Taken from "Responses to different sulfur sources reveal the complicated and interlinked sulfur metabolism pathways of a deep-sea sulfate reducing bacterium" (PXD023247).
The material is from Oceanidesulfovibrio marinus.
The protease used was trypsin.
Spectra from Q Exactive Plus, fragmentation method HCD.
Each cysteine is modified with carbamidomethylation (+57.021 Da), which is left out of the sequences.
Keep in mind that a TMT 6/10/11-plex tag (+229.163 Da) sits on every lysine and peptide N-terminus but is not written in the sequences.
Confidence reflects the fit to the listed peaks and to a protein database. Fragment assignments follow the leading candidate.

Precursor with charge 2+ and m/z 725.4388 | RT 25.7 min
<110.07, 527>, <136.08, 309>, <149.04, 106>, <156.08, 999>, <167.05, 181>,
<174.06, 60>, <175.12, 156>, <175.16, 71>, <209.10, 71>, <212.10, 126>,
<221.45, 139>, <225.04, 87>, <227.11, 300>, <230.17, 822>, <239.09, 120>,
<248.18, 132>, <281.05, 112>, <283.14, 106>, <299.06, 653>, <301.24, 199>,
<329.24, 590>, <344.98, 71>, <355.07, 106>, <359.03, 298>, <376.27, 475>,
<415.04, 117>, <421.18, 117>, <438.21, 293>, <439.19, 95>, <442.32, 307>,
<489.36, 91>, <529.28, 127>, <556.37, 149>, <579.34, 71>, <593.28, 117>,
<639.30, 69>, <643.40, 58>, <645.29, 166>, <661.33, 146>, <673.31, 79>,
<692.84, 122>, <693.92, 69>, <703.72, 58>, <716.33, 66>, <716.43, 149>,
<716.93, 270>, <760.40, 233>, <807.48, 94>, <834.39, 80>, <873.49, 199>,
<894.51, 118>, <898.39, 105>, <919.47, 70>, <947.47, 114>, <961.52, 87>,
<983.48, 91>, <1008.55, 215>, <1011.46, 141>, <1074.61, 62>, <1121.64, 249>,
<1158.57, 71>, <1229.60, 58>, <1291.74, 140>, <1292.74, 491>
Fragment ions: {"y1+": 376.27, "y2+": 489.36, "y6+": 807.48, "y7+": 894.51, "y8+": 1008.55, "y9+": 1121.64, "b1+": 329.24, "b2+": 442.32, "b3+": 556.37, "b4+": 643.40, "b8+": 961.52, "b9+": 1074.61, "a1+": 301.24, "precursor-H2O++": 716.43, "precursor-NH3++": 716.93, "whole tag": 230.17}
Interpretation: VINSGSSSIK
Certainty: 0.99
Next best: none
Mods: only the fixed ones
Molecular formula: C57[13C]8H114N14[15N]2O20
Mass error: +1.8 ppm
Share of listed intensity explained: 32%
Backbone bonds with an ion: 6 of 9
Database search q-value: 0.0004
From protein: Acetate kinase (ackA, A0A6P1ZHA9)